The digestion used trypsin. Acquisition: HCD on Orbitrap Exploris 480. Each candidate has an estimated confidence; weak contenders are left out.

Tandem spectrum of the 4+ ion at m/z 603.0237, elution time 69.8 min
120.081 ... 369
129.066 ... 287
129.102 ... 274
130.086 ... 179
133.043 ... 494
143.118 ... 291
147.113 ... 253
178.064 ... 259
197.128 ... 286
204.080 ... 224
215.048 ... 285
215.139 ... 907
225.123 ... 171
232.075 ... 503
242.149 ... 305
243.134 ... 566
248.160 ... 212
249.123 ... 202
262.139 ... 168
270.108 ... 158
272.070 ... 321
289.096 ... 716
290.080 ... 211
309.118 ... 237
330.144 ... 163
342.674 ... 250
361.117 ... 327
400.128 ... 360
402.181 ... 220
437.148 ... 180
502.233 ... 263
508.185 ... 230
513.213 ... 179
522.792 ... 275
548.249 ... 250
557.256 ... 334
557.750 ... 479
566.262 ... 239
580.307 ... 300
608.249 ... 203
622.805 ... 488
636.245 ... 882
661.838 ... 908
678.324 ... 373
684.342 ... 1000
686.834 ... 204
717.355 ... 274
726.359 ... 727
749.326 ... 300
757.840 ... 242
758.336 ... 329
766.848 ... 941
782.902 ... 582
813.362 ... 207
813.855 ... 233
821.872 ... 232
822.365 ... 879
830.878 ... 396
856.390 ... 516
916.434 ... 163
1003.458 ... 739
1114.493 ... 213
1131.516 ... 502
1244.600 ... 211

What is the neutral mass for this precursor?
It comes to 2408.066 Da, via (m/z − 1.00728) × 4.

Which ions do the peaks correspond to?
y1: 147.113
y2: 262.139
y5: 684.342
y5++: 342.674
y7: 856.390
y8: 1003.458
y8++: 502.233
y9: 1131.516
y9++: 566.262
y10: 1244.600
y10++: 622.805
y11++: 686.834
y12++: 766.848
y13++: 830.878
b2: 232.075
b3: 361.117
b4: 508.185
b6: 636.245
b7: 749.326
y1-H2O: 129.102
y1-NH3: 130.086
y9-NH3: 1114.493
y9-H2O++: 557.256
y9-NH3++: 557.750
y11-NH3++: 678.324
y12-H2O++: 757.840
y12-NH3++: 758.336
y13-H2O++: 821.872
y13-NH3++: 822.365
a2: 204.080
a6: 608.249
internal AG: 129.066
internal IQ: 242.149
internal C[+57.0215]E-H2O: 272.070
internal QC[+57.0215]: 289.096
internal C[+57.0215]E: 290.080
internal IQC[+57.0215]: 402.181
internal C[+57.0215]EF: 437.148
Imm-F: 120.081
Imm-C(cam): 133.043

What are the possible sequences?
AC[+57.0215]EFAGIQC[+57.0215]QIQFGDHREDK (99%)

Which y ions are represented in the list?
y1, y2, y5, y7, y8, y9, y10, y11, y12 and y13.

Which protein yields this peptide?
Talin-1 isoform X1 (LOC113499982, A0A7E5W6Y1), residues 244 to 263.